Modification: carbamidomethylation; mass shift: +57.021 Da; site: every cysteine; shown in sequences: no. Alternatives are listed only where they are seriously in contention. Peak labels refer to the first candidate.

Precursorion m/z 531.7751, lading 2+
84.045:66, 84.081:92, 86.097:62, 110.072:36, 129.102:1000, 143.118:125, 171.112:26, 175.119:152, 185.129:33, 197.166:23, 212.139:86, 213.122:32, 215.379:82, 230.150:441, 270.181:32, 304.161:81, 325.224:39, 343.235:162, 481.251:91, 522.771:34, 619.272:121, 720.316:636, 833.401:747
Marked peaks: 175.119 -> y1+ +R | 304.161 -> y2+ +E | 619.272 -> y5+ +GEE | 720.316 -> y6+ +T | 833.401 -> y7+ +I | 481.251 -> y8++ +K | 230.150 -> b2+ +TK | 343.235 -> b3+ +I | 212.139 -> b2-H2O+ | 213.122 -> b2-NH3+ | 325.224 -> b3-H2O+ | 522.771 -> precursor-H2O++ | 84.045 -> immonium E-H2O | 84.081 -> immonium K-NH3 | 86.097 -> immonium L/I
Top hit: TKITGEEER
ID confidence: 99%
Alternative assignments: none
PTMs: none
Calculated mass: 1061.5353 Da
Precursor error: +0.3 ppm
Matched intensity: 68%
Bond coverage: 6 of 8
Taxon: Frankia alni
Residues the ladder does not order: G5-E7

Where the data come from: Material from Frankia alni ACN14a was analysed. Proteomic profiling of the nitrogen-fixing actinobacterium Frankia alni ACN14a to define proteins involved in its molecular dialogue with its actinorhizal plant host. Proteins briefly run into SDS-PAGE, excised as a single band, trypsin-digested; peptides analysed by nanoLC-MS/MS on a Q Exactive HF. Sample details: strain: ACN14a. The digesting enzyme was trypsin.